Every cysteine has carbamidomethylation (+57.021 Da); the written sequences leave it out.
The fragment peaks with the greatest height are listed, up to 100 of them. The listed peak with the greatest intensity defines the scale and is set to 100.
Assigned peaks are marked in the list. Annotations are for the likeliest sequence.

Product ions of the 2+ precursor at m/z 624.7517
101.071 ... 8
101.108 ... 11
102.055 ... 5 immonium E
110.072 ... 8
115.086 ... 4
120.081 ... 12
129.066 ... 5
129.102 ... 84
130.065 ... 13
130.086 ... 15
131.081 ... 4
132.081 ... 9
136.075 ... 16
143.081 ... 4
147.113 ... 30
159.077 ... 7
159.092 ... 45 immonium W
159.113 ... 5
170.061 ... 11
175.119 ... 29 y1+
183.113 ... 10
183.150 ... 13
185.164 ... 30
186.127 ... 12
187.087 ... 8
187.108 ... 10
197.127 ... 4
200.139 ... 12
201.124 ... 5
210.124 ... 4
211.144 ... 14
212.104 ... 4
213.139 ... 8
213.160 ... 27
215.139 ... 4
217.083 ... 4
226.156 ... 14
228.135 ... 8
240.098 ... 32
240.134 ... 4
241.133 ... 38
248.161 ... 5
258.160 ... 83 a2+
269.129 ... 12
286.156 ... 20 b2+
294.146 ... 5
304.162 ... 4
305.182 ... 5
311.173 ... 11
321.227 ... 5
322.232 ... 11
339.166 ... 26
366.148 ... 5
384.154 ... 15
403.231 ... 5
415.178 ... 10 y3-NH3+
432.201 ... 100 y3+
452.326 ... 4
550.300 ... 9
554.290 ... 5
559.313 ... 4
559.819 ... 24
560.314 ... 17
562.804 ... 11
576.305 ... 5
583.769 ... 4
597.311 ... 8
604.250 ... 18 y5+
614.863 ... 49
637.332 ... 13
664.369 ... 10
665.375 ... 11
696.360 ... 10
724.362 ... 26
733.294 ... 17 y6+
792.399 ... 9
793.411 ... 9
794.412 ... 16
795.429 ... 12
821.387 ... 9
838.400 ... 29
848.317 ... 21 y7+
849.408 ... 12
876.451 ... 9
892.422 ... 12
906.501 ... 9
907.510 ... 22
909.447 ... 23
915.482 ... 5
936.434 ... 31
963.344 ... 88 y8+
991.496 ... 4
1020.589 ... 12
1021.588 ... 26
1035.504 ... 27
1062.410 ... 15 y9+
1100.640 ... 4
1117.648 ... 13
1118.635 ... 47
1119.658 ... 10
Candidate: WVDDEGDPCR 0.99
Monoisotopic mass: 1247.4877 Da
Precursor error: +0.9 ppm
Explained intensity: 28%
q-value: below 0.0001
Observed mass: 1247.489 Da
Order not shown by the fragments: G6-D7, P8-C9

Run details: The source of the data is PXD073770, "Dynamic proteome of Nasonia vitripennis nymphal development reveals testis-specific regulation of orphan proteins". The specimen is from Nasonia vitripennis. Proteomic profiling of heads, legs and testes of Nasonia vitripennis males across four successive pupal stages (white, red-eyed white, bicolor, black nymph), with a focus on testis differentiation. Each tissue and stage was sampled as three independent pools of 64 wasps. Digestion was done with trypsin. Source instrument: Q Exactive HF.